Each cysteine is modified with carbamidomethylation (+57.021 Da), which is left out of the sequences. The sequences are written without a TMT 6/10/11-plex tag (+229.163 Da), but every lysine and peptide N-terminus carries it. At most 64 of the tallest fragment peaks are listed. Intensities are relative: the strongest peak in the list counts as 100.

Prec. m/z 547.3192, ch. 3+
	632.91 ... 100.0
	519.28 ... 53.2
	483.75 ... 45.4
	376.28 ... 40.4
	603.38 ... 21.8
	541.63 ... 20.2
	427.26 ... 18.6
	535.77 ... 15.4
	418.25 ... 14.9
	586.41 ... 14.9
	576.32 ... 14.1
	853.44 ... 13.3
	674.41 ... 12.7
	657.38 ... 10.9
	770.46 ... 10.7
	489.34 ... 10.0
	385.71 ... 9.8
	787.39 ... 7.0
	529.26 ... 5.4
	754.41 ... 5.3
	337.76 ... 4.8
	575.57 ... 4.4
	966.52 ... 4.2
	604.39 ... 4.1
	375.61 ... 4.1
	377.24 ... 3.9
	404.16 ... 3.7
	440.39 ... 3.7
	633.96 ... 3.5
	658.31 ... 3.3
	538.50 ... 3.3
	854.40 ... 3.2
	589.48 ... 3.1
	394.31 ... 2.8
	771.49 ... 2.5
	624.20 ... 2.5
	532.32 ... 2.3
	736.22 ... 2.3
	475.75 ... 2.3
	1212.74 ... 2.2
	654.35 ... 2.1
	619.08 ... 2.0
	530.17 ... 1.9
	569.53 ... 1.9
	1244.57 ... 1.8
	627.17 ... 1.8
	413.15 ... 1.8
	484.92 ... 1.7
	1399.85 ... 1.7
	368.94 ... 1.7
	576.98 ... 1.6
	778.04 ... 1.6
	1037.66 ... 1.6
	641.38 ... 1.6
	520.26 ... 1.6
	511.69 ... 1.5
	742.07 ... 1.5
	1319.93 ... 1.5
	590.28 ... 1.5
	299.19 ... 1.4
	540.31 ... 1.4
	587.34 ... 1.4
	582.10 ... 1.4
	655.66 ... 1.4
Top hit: EFM[Oxidation]TVLANLK
Probability correct: 99%
Also possible: nothing close
Chemical formula: C69[13C]8H128N14[15N]2O20S
Calculated mass: 1638.9421 Da
Precursor mass error: -3.8 ppm
Protein match: Laminin subunit alpha-2 (LAMA2, P24043)
Protein's organism: Homo sapiens
Residues whose order the peaks leave open: E1-T4
Peak annotations: y1 (376.28), y2 (489.34), y3 (603.38), y4 (674.41), y4++ (337.76), y5 (787.39), y5++ (394.31), b4 (754.41), b5 (853.44), b5++ (427.26), b6 (966.52), b6++ (483.75), b7++ (519.28), b8++ (576.32), b9++ (632.91), y3-NH3 (586.41), y4-NH3 (657.38), y5-NH3 (770.46), b5-H2O++ (418.25), y5-NH3++ or y5-H2O++ (385.71), prec-H2O+++ (541.63), y1 isotope (377.24), y3-NH3 isotope (587.34), y3 isotope (604.39), y4-NH3 isotope (658.31), y5-NH3 isotope (771.49), b5 isotope (854.40)

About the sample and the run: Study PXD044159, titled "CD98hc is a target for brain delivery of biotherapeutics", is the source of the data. The analysed material came from Homo sapiens. The digesting enzyme was trypsin. Fragmentation: CID; instrument: Orbitrap Fusion. Fragment tolerance: 0.5 m/z.